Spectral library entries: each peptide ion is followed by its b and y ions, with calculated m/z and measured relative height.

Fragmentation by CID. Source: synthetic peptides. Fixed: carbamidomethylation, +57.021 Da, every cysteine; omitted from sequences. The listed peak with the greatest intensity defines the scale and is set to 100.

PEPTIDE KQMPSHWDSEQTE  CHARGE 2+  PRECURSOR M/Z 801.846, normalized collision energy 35
	249.108 : 3 [y2]
	257.161 : 2 [b2]
	355.176 : 1 [b6^2]
	377.167 : 7 [y3]
	388.201 : 12 [b3]
	485.254 : 1 [b4]
	505.729 : 1 [b8^2]
	506.209 : 1 [y4]
	516.207 : 1 [y8^2]
	572.286 : 6 [b5]
	593.241 : 4 [y5]
	608.249 : 1 [y10^2]
	613.767 : 9 [b10^2]
	677.796 : 69 [b11^2]
	708.268 : 4 [y6]
	709.345 : 27 [b6]
	728.320 : 100 [b12^2]
	737.799 : 9 [y12^2]
	894.348 : 18 [y7]
	895.424 : 33 [b7]
	1010.451 : 30 [b8]
	1031.406 : 11 [y8]
	1097.483 : 7 [b9]
	1118.438 : 3 [y9]
	1215.491 : 37 [y10]
	1226.526 : 23 [b10]
	1346.532 : 13 [y11]
	1354.584 : 10 [b11]
	1455.632 : 1 [b12]
	1474.590 : 2 [y12]

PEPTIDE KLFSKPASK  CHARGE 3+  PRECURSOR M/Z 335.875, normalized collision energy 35
	147.113 : 4 [y1]
	153.095 : 1 [y3^2]
	201.621 : 64 [y4^2]
	234.145 : 6 [y2]
	242.186 : 6 [b2]
	265.668 : 4 [y5^2]
	302.694 : 9 [b5^2]
	305.182 : 11 [y3]
	309.184 : 7 [y6^2]
	351.221 : 1 [b6^2]
	382.719 : 52 [y7^2]
	386.739 : 1 [b7^2]
	389.255 : 4 [b3]
	402.235 : 62 [y4]
	430.255 : 9 [b8^2]
	439.261 : 100 [y8^2]
	476.287 : 10 [b4]
	530.330 : 3 [y5]
	604.382 : 8 [b5]
	617.362 : 7 [y6]

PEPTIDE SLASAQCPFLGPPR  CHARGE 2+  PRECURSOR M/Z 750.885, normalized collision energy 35
	272.160 : 5 [b3]
	272.172 : 5 [y2]
	359.193 : 3 [b4]
	369.224 : 32 [y3]
	392.229 : 1 [y7^2]
	426.246 : 90 [y4]
	430.230 : 5 [b5]
	472.245 : 2 [y8^2]
	536.274 : 4 [y9^2]
	539.330 : 21 [y5]
	558.288 : 13 [b6]
	571.792 : 3 [y10^2]
	615.308 : 26 [y11^2]
	650.827 : 42 [y12^2]
	686.398 : 11 [y6]
	707.369 : 1 [y13^2]
	718.319 : 37 [b7]
	783.451 : 100 [y7]
	815.372 : 11 [b8]
	943.482 : 70 [y8]
	962.440 : 13 [b9]
	1071.540 : 38 [y9]
	1075.524 : 55 [b10]
	1132.546 : 32 [b11]
	1142.578 : 13 [y10]
	1229.598 : 10 [b12]
	1229.609 : 10 [y11]
	1300.647 : 3 [y12]
	1326.651 : 2 [b13]

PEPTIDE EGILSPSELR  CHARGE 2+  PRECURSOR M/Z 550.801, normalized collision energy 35
	175.119 : 1 [y1]
	187.071 : 3 [b2]
	288.203 : 12 [y2]
	300.155 : 15 [b3]
	301.169 : 3 [y5^2]
	344.685 : 1 [y6^2]
	401.227 : 3 [y7^2]
	413.239 : 9 [b4]
	417.246 : 3 [y3]
	457.769 : 5 [y8^2]
	486.280 : 6 [y9^2]
	500.271 : 14 [b5]
	504.278 : 6 [y4]
	597.324 : 1 [b6]
	601.330 : 100 [y5]
	684.356 : 1 [b7]
	688.362 : 71 [y6]
	801.446 : 40 [y7]
	813.399 : 5 [b8]
	914.531 : 1 [y8]
	926.483 : 1 [b9]
	971.552 : 1 [y9]

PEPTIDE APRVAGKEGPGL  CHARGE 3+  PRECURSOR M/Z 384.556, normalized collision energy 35
	132.102 : 7 [y1]
	163.103 : 1 [b3^2]
	169.097 : 1 [b2]
	189.123 : 4 [y2]
	212.637 : 3 [b4^2]
	248.156 : 18 [b5^2]
	276.666 : 3 [b6^2]
	286.176 : 4 [y3]
	300.671 : 1 [y6^2]
	325.198 : 4 [b3]
	329.182 : 6 [y7^2]
	340.714 : 12 [b7^2]
	343.198 : 2 [y4]
	364.701 : 5 [y8^2]
	405.235 : 3 [b8^2]
	414.235 : 1 [y9^2]
	424.267 : 11 [b4]
	433.746 : 8 [b9^2]
	472.240 : 2 [y5]
	482.272 : 11 [b10^2]
	492.285 : 15 [y10^2]
	495.304 : 8 [b5]
	510.783 : 71 [b11^2]
	540.812 : 100 [y11^2]
	552.325 : 3 [b6]
	600.335 : 3 [y6]
	657.357 : 21 [y7]
	680.420 : 1 [b7]
	728.394 : 2 [y8]
	809.463 : 1 [b8]
	866.484 : 1 [b9]

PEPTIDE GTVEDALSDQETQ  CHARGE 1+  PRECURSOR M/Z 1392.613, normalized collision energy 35
	502.214 : 2 [b5]
	505.225 : 3 [y4]
	573.251 : 7 [b6]
	620.252 : 1 [y5]
	686.336 : 19 [b7]
	707.284 : 25 [y6]
	773.368 : 16 [b8]
	820.368 : 21 [y7]
	888.395 : 27 [b9]
	891.405 : 16 [y8]
	1006.432 : 11 [y9]
	1016.453 : 36 [b10]
	1135.475 : 15 [y10]
	1145.496 : 91 [b11]
	1234.543 : 10 [y11]
	1246.543 : 100 [b12]
	1335.591 : 1 [y12]

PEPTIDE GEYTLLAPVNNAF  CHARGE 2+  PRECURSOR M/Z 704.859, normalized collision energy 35
	237.123 : 1 [y2]
	350.135 : 1 [b3]
	351.166 : 1 [y3]
	451.182 : 2 [b4]
	465.209 : 3 [y4]
	564.266 : 6 [b5]
	564.278 : 6 [y5]
	661.330 : 100 [y6]
	677.350 : 60 [b6]
	732.367 : 67 [y7]
	748.388 : 81 [b7]
	845.440 : 10 [b8]
	845.452 : 10 [y8]
	944.509 : 6 [b9]
	958.536 : 3 [y9]
	1058.552 : 1 [b10]
	1059.583 : 2 [y10]
	1172.595 : 1 [b11]
	1243.632 : 4 [b12]

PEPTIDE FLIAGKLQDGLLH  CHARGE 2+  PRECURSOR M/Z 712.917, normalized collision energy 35
	261.160 : 16 [b2]
	269.161 : 10 [y2]
	439.266 : 26 [y4]
	445.281 : 29 [b4]
	462.269 : 31 [y8^2]
	490.780 : 14 [y9^2]
	526.298 : 22 [y10^2]
	554.293 : 59 [y5]
	582.840 : 74 [y11^2]
	630.397 : 29 [b6]
	635.382 : 11 [b12^2]
	639.382 : 15 [y12^2]
	682.352 : 43 [y6]
	743.481 : 51 [b7]
	795.436 : 97 [y7]
	871.540 : 44 [b8]
	923.531 : 26 [y8]
	980.552 : 95 [y9]
	986.567 : 99 [b9]
	1043.588 : 27 [b10]
	1051.589 : 100 [y10]
	1156.672 : 15 [b11]
	1164.674 : 33 [y11]
	1269.757 : 81 [b12]